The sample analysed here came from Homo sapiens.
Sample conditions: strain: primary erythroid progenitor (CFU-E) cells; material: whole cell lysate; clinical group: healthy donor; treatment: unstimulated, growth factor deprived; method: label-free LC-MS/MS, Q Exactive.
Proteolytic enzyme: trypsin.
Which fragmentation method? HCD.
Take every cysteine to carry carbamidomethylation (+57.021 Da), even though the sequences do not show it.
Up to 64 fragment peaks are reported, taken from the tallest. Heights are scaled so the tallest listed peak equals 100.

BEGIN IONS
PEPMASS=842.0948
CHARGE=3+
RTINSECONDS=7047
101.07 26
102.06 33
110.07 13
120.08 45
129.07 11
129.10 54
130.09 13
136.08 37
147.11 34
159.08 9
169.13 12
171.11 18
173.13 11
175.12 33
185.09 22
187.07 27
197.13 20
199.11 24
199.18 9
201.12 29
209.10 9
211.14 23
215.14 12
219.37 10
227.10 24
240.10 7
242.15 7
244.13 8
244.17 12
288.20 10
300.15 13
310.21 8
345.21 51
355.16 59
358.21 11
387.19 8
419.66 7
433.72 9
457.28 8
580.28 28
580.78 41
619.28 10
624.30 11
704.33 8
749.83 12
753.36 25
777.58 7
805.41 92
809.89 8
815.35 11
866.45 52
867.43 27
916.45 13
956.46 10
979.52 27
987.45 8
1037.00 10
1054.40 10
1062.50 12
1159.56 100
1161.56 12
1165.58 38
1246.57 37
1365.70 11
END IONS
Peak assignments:
147.11,y1
345.21,y3
805.41,y7
1062.50,y9
1159.56,y10
580.28,y10(2+)
753.36,b6
866.45,b7
433.72,b7(2+)
979.52,b8
1165.58,b10
1365.70,b12
129.10,y1-H2O
130.09,y1-NH3
916.45,y8-NH3
159.08,internal GE-CO
171.11,internal IG
173.13,internal SL-CO
185.09,internal SP
187.07,internal GE
199.11,internal PT
201.12,internal SL
227.10,internal PE
300.15,internal IGE
355.16,internal PEQ
387.19,internal GELS
101.07,immonium Q
102.06,immonium E
120.08,immonium F
136.08,immonium Y
Suggested sequence: KYM[Oxidation]NSLLIGELSPEQPSFEPTK, 0.90
Mods: oxidation on M3; Chemical formula: C113H178N26O37S; Precursor mass error: +2.3 ppm; Intensity explained: 67%; Bonds covered: 9 of 21; Source protein: Acyl-CoA (8-3)-desaturase (FADS1, O60427); Location: 83-104; Organism: Homo sapiens; Measured neutral mass: 2523.263 Da